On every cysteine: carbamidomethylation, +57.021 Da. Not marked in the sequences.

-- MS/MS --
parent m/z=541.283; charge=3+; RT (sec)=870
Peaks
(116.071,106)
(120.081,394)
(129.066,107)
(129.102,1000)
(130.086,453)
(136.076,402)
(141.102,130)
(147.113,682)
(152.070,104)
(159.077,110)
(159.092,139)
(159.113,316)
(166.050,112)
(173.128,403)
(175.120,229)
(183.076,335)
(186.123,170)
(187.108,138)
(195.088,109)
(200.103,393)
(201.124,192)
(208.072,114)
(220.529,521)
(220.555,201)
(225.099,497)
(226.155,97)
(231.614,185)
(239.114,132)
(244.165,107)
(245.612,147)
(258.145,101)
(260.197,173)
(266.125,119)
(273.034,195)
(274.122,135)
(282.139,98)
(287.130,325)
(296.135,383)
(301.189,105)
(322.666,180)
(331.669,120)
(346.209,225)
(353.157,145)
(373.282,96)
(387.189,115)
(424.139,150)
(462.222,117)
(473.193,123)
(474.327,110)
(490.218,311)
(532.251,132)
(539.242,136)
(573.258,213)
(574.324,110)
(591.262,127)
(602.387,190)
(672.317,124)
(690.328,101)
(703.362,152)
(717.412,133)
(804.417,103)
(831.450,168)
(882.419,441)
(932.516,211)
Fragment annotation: 147.113 = y1 +K | 260.197 = y2 +L | 373.282 = y3 +I | 474.327 = y4 +T | 602.387 = y6 +GA | 717.412 = y7 +D | 831.450 = y8 +N | 932.516 = y9 +T | 225.099 = b2 +SH | 353.157 = b3 +Q | 490.218 = b4 +H | 245.612 = b4²⁺ | 591.262 = b5 +T | 296.135 = b5²⁺ | 690.328 = b6 +V | 539.242 = b10²⁺ | 129.102 = y1-H2O | 130.086 = y1-NH3 | 473.193 = b4-NH3 | 573.258 = b5-H2O | 287.130 = b5-H2O²⁺ | 672.317 = b6-H2O | 387.189 = b7-H2O²⁺ | 462.222 = a4
Putative IDs:
* SHQHTVTNDGATILK	confident, 99%
Mods: none
Molecular formula: C68H112N22O24
Theoretical neutral mass: 1620.8220 Da
Backbone bonds with an ion: 13 of 14
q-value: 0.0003
Protein: CCT-beta (PF3D7_0306800, O97247)
Neutral mass: 1620.827 Da

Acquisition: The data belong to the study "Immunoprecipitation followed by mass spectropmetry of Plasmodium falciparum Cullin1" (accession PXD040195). This one is from Plasmodium falciparum 3D7. Immunoprecipitation–mass spectrometry was used to identify interacting partners of Plasmodium falciparum cullin-1. GFP-Trap pull-downs from parasites expressing endogenously GFP-tagged PfCullin-1 were compared with pull-downs from a GFP-expressing control line, in three independent experiments. The sample: material: parasite lysate (asexual erythrocytic stages); genotype: GFP-expressing control; treatment: GFP-Trap immunoprecipitation; time: asynchronous culture; medium: RPMI 1640-albumax with human erythrocytes; extract: GFP-Trap eluate, in-gel tryptic digest. Digest: trypsin. Spectra from Q Exactive HF, fragmentation method HCD.